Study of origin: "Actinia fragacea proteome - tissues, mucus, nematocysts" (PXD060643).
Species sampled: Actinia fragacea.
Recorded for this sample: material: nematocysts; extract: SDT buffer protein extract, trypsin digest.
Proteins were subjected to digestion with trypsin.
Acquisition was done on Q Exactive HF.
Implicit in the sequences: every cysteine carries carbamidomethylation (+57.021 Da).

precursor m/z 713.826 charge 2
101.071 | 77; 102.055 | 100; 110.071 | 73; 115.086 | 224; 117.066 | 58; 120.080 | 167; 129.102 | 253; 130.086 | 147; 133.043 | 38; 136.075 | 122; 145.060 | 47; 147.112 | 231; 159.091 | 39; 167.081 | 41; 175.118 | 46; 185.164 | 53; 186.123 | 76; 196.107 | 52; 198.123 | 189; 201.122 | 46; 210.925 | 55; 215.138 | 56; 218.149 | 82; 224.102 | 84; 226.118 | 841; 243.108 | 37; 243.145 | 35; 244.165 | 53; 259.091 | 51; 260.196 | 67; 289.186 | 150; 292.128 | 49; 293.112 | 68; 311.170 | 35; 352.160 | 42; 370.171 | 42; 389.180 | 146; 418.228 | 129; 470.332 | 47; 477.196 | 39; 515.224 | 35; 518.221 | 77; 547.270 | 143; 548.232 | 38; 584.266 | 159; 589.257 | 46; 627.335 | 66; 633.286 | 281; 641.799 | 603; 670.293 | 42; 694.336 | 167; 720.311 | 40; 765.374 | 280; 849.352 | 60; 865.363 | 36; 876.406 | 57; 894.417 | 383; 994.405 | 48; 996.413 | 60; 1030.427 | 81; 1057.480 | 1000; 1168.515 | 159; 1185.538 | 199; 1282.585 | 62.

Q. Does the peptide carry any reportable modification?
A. No, none to report.

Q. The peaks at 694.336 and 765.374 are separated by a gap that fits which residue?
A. The gap is 71.038, which matches alanine (A), residue mass 71.037.

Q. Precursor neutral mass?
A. 1425.637 Da, which is the difference m/z − 1.00728 multiplied by 2.

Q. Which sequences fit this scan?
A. {"GSPQYEAFEEAAK": "almost certain"}

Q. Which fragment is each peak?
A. 147.112 (y(1)), 218.149 (y(2)), 289.186 (y(3)), 418.228 (y(4)), 547.270 (y(5)), 694.336 (y(6)), 765.374 (y(7)), 894.417 (y(8)), 1057.480 (y(9)), 1185.538 (y(10)), 1282.585 (y(11)), 641.799 (y(11)^2+), 145.060 (b(2)), 370.171 (b(4)), 129.102 (y(1)-18), 130.086 (y(1)-17), 201.122 (y(2)-17), 876.406 (y(8)-18), 1168.515 (y(10)-17), 584.266 (y(10)-18^2+), 633.286 (y(11)-17^2+), 224.102 (b(3)-18), 352.160 (b(4)-18), 515.224 (b(5)-18), 117.066 (a(2)), 198.123 (PQ-28 internal), 226.118 (PQ internal), 259.091 (EE internal), 292.128 (QY internal), 293.112 (YE internal), 389.180 (PQY internal), 477.196 (EAFE internal), 518.221 (PQYE internal), 589.257 (PQYEA internal), 101.071 (imm(Q)), 102.055 (imm(E)), 120.080 (imm(F)), 136.075 (imm(Y))

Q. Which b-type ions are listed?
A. b2 and b4.